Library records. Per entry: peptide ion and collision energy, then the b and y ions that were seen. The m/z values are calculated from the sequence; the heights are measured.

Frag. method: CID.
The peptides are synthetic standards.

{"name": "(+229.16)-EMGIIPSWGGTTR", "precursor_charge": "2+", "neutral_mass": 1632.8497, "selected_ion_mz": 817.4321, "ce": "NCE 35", "productMz": [359.213, 377.214, 434.236, 490.253, 491.257, 547.275, 660.359, 677.337, 764.369, 773.443, 861.421, 870.496, 957.528, 974.505, 1087.589, 1143.607, 1144.611, 1200.628, 1257.650, 1275.651, 1358.698, 1459.745], "abundance": [26, 1, 1, 16, 8, 28, 76, 4, 6, 95, 100, 2, 6, 34, 6, 3, 29, 2, 2, 25, 1, 4], "assignment": ["b1", "y3", "y4", "b2", "y5", "b3", "b4", "y6", "y7", "b5", "y8", "b6", "b7", "y9", "y10", "b8", "y11", "b9", "b10", "y12", "b11", "b12"]}

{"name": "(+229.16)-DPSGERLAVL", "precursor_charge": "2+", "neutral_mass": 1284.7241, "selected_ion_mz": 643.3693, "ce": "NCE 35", "productMz": [231.170, 345.197, 422.748, 436.227, 442.250, 471.274, 492.769, 528.288, 529.282, 571.393, 577.822, 586.303, 715.346, 757.457, 844.489, 941.541, 1055.568], "abundance": [1, 67, 2, 11, 1, 1, 4, 17, 4, 11, 25, 52, 10, 2, 2, 100, 1], "assignment": ["y2", "b1", "y8^2", "b6^2", "b2", "y9^2", "b7^2", "b8^2", "b3", "y5", "b9^2", "b4", "b5", "y7", "y8", "y9", "b8"]}

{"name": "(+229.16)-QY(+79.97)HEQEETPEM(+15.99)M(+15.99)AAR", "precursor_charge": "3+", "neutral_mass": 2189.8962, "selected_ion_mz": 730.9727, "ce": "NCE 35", "productMz": [317.193, 358.229, 369.662, 370.657, 419.183, 434.184, 464.229, 469.707, 498.213, 562.734, 601.258, 611.264, 627.255, 662.779, 677.779, 738.317, 740.307, 790.827, 837.359, 864.345, 867.360, 937.862, 938.407, 973.381, 995.419, 1008.900, 1067.450, 1124.461, 1196.492, 1253.504, 1324.551, 1354.551], "abundance": [2, 2, 9, 1, 15, 21, 2, 5, 36, 44, 3, 5, 100, 2, 42, 11, 2, 5, 78, 3, 13, 1, 30, 4, 4, 9, 12, 3, 9, 4, 2, 2], "assignment": ["y3", "b1", "b3^2", "y6^2", "y7^2", "b4^2", "y4", "y8^2", "b5^2", "b6^2", "b2", "y5", "b7^2", "y11^2", "b8^2", "b3", "y6", "b10^2", "y7", "b11^2", "b4", "b12^2", "y8", "b13^2", "b5", "b14^2", "y9", "b6", "y10", "b7", "y11", "b8"]}

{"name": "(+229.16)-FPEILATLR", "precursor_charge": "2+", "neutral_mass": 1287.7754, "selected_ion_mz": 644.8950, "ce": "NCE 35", "productMz": [230.648, 288.203, 377.239, 389.251, 460.288, 573.372, 603.334, 686.456, 716.418, 815.499, 829.502, 900.539, 912.551, 1001.587, 1114.671], "abundance": [30, 1, 36, 1, 2, 4, 17, 18, 18, 2, 12, 10, 100, 8, 4], "assignment": ["y4^2", "y2", "b1", "y3", "y4", "y5", "b3", "y6", "b4", "y7", "b5", "b6", "y8", "b7", "b8"]}

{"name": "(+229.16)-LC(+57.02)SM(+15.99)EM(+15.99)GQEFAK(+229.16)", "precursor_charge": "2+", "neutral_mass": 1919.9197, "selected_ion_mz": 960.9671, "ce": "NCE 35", "productMz": [343.254, 376.276, 447.313, 503.285, 528.273, 590.317, 592.795, 594.381, 723.424, 737.352, 789.844, 851.482, 866.395, 908.504, 1013.430, 1055.539, 1070.452, 1184.582, 1198.510, 1327.553, 1331.617, 1418.649, 1474.621, 1545.658, 1578.680], "abundance": [28, 78, 50, 36, 2, 22, 2, 100, 36, 22, 6, 50, 62, 72, 16, 46, 16, 14, 16, 30, 8, 18, 20, 28, 20], "assignment": ["b1", "y1", "y2", "b2", "y7^2", "b3", "y8^2", "y3", "y4", "b4", "y11^2", "y5", "b5", "y6", "b6", "y7", "b7", "y8", "b8", "b9", "y9", "y10", "b10", "b11", "y11"]}

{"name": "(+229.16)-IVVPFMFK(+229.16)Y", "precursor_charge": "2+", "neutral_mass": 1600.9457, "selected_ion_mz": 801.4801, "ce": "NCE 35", "productMz": [343.254, 442.323, 531.288, 539.339, 541.391, 638.444, 686.407, 710.943, 785.512, 817.448, 916.553, 964.516, 1061.569, 1063.621, 1160.638, 1259.706], "abundance": [25, 46, 2, 6, 48, 1, 7, 23, 3, 5, 4, 3, 100, 5, 21, 23], "assignment": ["b1", "b2", "y6^2", "y2", "b3", "b4", "y3", "b8^2", "b5", "y4", "b6", "y5", "y6", "b7", "y7", "y8"]}

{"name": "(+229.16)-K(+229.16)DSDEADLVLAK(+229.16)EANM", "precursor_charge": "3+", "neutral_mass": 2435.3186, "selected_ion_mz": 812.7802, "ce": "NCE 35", "productMz": [351.731, 452.761, 464.181, 503.284, 517.282, 552.800, 587.428, 610.314, 666.856, 702.455, 716.390, 772.932, 821.439, 892.476, 904.514, 987.080, 1005.560, 1051.601, 1087.120, 1104.628, 1144.141, 1217.713, 1219.621, 1332.705, 1403.777, 1431.773, 1532.819], "abundance": [11, 23, 1, 2, 7, 6, 1, 100, 51, 45, 67, 34, 16, 29, 2, 18, 33, 7, 9, 11, 2, 10, 4, 4, 1, 4, 2], "assignment": ["b2^2", "b4^2", "y4", "y7^2", "b5^2", "b6^2", "b1", "b7^2", "b8^2", "b2", "b9^2", "b10^2", "y5", "y6", "b4", "b12^2", "y7", "b13^2", "b14^2", "y8", "b15^2", "y9", "b7", "b8", "y11", "b9", "y12"]}

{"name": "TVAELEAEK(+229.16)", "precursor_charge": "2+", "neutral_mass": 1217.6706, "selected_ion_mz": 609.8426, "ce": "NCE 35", "productMz": [201.123, 272.160, 376.276, 401.203, 409.745, 474.266, 505.318, 509.785, 514.287, 559.319, 576.355, 643.330, 705.398, 714.367, 818.482, 843.409, 947.525, 1018.562], "abundance": [6, 5, 100, 15, 6, 8, 86, 38, 27, 6, 86, 33, 74, 33, 28, 37, 10, 16], "assignment": ["b2", "b3", "y1", "b4", "y5^2", "y6^2", "y2", "y7^2", "b5", "y8^2", "y3", "b6", "y4", "b7", "y5", "b8", "y6", "y7"]}

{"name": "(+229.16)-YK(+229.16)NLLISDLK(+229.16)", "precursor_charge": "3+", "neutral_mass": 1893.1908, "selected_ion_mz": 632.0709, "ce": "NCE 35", "productMz": [375.749, 376.276, 393.234, 432.771, 489.360, 545.855, 602.397, 604.387, 645.913, 691.419, 703.426, 751.490, 759.968, 804.503, 917.587, 977.618, 1030.671, 1090.703, 1144.714], "abundance": [4, 14, 2, 15, 100, 89, 80, 14, 14, 45, 83, 5, 12, 34, 11, 2, 1, 2, 2], "assignment": ["b2^2", "y1", "b1", "b3^2", "y2", "b5^2", "b6^2", "y3", "b7^2", "y4", "b8^2", "y9^2", "b9^2", "y5", "y6", "b4", "y7", "b5", "y8"]}

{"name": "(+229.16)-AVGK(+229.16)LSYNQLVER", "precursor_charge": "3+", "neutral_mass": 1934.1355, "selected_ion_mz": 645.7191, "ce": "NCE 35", "productMz": [301.207, 400.276, 403.230, 407.781, 457.297, 464.323, 507.839, 516.314, 589.371, 710.422, 739.930, 758.416, 766.964, 768.441, 816.498, 817.975, 881.019, 921.479, 927.639, 1008.511, 1121.595], "abundance": [20, 15, 5, 22, 2, 65, 27, 8, 25, 100, 5, 15, 98, 55, 58, 48, 75, 8, 8, 20, 8], "assignment": ["b1", "b2", "y3", "b4^2", "b3", "b5^2", "b6^2", "y4", "b7^2", "b9^2", "y10^2", "y6", "b10^2", "y11^2", "b11^2", "y12^2", "b12^2", "y7", "b5", "y8", "y9"]}

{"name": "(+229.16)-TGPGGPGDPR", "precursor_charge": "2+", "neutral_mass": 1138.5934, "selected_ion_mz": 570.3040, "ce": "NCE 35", "productMz": [175.119, 272.172, 868.436], "abundance": [7, 98, 100], "assignment": ["y1", "y2", "b8"]}

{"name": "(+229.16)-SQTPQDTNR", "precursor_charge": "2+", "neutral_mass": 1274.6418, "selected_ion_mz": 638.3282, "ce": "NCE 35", "productMz": [289.162, 317.202, 390.210, 416.201, 445.261, 505.237, 546.308, 730.348, 771.420, 831.396, 886.447, 959.454, 987.494, 1101.537], "abundance": [4, 6, 88, 2, 15, 3, 31, 25, 10, 9, 100, 3, 3, 13], "assignment": ["y2", "b1", "y3", "y7^2", "b2", "y4", "b3", "y6", "b5", "y7", "b6", "y8", "b7", "b8"]}